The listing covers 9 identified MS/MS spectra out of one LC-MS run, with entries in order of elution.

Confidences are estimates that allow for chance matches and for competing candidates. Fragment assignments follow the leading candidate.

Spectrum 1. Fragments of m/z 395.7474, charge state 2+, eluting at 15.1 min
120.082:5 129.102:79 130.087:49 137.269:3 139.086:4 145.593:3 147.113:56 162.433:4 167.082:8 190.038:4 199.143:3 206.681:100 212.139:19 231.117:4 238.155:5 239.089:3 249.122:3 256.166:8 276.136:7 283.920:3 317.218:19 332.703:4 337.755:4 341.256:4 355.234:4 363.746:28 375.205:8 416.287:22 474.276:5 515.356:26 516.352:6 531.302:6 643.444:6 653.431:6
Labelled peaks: 129.102 y1-H2O | 130.087 y1-NH3 | 147.113 y1 | 212.139 b2-CH4SO | 256.166 int VVG | 276.136 b2 | 317.218 y3 | 363.746 precursor-CH4SO++ | 375.205 b3 | 416.287 y4 | 474.276 b4 | 515.356 y5 | 531.302 b5 | 643.444 y6
ID: M(ox)KVVGIK
How sure: firm
Other possibilities: none found

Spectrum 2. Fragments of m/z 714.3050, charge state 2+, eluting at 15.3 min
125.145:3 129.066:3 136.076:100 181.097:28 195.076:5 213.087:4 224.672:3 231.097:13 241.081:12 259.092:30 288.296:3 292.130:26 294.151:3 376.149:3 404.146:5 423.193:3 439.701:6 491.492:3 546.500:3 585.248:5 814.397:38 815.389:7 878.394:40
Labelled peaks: 136.076 imm Y | 231.097 a2 | 241.081 b2-H2O | 259.092 b2 | 292.130 int YQ | 294.151 y2 | 404.146 b3-H2O | 423.193 y3 | 439.701 y7++ | 814.397 y7-CH4SO | 878.394 y7
ID: EEYQPTQEEM(ox)K
How sure: good
Other possibilities: none found

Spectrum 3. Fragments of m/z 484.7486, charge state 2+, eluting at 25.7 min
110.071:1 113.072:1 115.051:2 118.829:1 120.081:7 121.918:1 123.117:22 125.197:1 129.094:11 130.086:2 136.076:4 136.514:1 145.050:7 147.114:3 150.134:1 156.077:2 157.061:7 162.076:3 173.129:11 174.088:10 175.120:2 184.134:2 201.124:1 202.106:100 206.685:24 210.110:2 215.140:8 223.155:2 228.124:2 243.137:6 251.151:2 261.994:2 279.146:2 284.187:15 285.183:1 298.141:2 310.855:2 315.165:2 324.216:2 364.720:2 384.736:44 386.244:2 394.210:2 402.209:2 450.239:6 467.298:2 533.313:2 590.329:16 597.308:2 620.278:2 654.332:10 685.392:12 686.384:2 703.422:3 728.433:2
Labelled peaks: 120.081 imm F | 130.086 y1-NH3 | 147.114 y1 | 174.088 a2 | 298.141 b3-NH3 | 315.165 b3 | 386.244 y4-CH4SO | 450.239 y4 | 533.313 y5-CH4SO | 590.329 y6-CH4SO | 597.308 y5 | 654.332 y6
ID: NSLGFGM(ox)VK
How sure: good
Other possibilities: none found

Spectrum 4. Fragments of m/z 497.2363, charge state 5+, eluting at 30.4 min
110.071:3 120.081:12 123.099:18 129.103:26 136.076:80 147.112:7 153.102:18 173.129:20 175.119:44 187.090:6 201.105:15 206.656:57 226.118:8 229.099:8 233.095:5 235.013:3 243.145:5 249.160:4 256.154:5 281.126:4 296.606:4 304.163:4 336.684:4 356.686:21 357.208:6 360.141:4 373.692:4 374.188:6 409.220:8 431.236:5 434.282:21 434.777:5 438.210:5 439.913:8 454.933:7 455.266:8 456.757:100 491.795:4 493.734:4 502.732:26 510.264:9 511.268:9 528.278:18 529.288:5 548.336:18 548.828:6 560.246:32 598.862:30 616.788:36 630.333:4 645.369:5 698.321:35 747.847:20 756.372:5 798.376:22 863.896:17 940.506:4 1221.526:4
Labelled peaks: 110.071 imm H | 136.076 imm Y | 175.119 y1 | 201.105 int PM-CO | 226.118 b2-NH3 | 229.099 int PM | 233.095 int MT | 243.145 b2 | 304.163 b6-H2O++ | 360.141 int PMM | 373.692 y5++ | 409.220 b4-H2O | 438.210 y6++ | 502.732 y7++ | 510.264 b5-H2O | 528.278 b5 | 560.246 y8++ | 616.788 y9++ | 698.321 y10++ | 747.847 y11++ | 756.372 b7 | 798.376 y12++ | 863.896 y13++
ID: KNPSTPMMTVYLDEEHRYDR
How sure: firm
Other possibilities: none found

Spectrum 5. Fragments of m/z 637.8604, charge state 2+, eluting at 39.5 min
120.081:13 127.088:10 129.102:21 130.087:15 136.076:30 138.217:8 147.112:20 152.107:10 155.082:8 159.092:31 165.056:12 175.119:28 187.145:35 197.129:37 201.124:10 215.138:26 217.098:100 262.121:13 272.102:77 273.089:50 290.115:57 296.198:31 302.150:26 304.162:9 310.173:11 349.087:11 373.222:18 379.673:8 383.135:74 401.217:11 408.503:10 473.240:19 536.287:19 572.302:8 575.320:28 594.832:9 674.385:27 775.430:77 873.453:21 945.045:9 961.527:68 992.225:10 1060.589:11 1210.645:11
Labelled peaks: 159.092 imm W | 175.119 y1 | 187.145 a2 | 197.129 b2-H2O | 215.138 b2 | 296.198 b3-H2O | 304.162 y2 | 572.302 y10-H2O++ | 575.320 y5 | 674.385 y6 | 775.430 y7 | 961.527 y8 | 1060.589 y9
ID: LTVWTVSAIER
How sure: firm
Other possibilities: none found

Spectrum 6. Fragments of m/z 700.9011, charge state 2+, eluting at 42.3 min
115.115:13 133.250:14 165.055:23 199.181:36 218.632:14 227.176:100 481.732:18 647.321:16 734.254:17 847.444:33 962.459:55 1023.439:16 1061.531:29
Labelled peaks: 199.181 a2 | 227.176 b2 | 481.732 y8++ | 647.321 y5 | 847.444 y7 | 962.459 y8 | 1061.531 y9
ID: LLIVDSLTSHFR
How sure: good
Other possibilities: none found

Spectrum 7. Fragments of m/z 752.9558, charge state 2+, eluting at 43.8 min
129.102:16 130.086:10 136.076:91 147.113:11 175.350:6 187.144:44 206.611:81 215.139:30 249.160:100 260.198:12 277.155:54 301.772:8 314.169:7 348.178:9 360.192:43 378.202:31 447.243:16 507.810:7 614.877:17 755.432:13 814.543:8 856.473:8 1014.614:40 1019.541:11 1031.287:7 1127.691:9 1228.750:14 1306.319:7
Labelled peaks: 129.102 y1-H2O | 130.086 y1-NH3 | 136.076 imm Y | 147.113 y1 | 187.144 int IT-CO | 215.139 int IT | 249.160 a2 | 260.198 y2 | 277.155 b2 | 314.169 int IAE | 360.192 b3-H2O | 378.202 b3 | 507.810 y9++ | 614.877 y11++ | 814.543 y7 | 1014.614 y9 | 1019.541 b9 | 1127.691 y10 | 1228.750 y11
ID: YITIAEAKELLLK
How sure: firm
Other possibilities: none found

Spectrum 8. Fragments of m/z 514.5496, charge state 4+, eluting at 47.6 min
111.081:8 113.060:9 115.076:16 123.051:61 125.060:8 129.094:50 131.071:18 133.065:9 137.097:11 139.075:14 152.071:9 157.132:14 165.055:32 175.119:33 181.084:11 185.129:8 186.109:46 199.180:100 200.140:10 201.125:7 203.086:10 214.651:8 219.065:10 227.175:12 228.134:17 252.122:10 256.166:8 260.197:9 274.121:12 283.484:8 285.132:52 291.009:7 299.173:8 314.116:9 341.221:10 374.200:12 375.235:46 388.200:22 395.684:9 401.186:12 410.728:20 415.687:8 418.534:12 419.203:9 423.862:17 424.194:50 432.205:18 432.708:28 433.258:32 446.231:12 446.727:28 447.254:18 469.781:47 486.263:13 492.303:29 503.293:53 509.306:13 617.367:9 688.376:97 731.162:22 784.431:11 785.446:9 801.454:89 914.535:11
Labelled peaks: 175.119 y1 | 256.166 int AAL | 274.121 int MAA | 299.173 int LGQ | 375.235 y3 | 486.263 y4-NH3 | 503.293 y4 | 509.306 b5-NH3 | 688.376 y6 | 784.431 y7-NH3 | 801.454 y7 | 914.535 y8
ID: GKILNITQMAALLGQQSIR
How sure: good
Other possibilities: none found

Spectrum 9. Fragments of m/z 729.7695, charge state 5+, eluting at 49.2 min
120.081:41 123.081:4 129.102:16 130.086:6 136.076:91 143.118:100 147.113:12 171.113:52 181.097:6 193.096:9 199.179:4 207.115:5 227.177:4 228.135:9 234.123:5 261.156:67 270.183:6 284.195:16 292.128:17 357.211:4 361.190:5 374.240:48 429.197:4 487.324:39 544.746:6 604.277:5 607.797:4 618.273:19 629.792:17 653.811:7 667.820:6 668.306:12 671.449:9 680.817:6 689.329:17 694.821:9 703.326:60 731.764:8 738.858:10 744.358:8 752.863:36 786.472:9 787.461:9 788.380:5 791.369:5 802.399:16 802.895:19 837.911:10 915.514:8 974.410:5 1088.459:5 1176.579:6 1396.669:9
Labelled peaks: 120.081 imm F | 129.102 y1-H2O | 130.086 y1-NH3 | 136.076 imm Y | 143.118 a2 | 147.113 y1 | 171.113 b2 | 199.179 int II-CO | 227.177 int II | 228.135 b3 | 261.156 y2 | 270.183 int VVA | 284.195 int AVL | 292.128 int YQ | 357.211 y3-NH3 | 361.190 int NFV | 374.240 y3 | 429.197 int EDAI | 487.324 y4 | 629.792 b12++ | 671.449 y6 | 694.821 b13-NH3++ | 703.326 b13++ | 752.863 b14++ | 786.472 y7 | 791.369 b7 | 802.399 b15++ | 802.895 b15++ iso1 | 837.911 b16++ | 915.514 y8 | 1396.669 y12
ID: AVGYEDRPAGQNFVVAVLAYQGYNM(ox)EDAIIINK
How sure: firm
Other possibilities: none found

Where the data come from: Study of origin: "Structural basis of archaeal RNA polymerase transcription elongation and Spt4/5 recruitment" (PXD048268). In terms of species, the sample is from Pyrococcus furiosus. Proteins were proteolysed with trypsin. Source instrument: Q Exactive HF.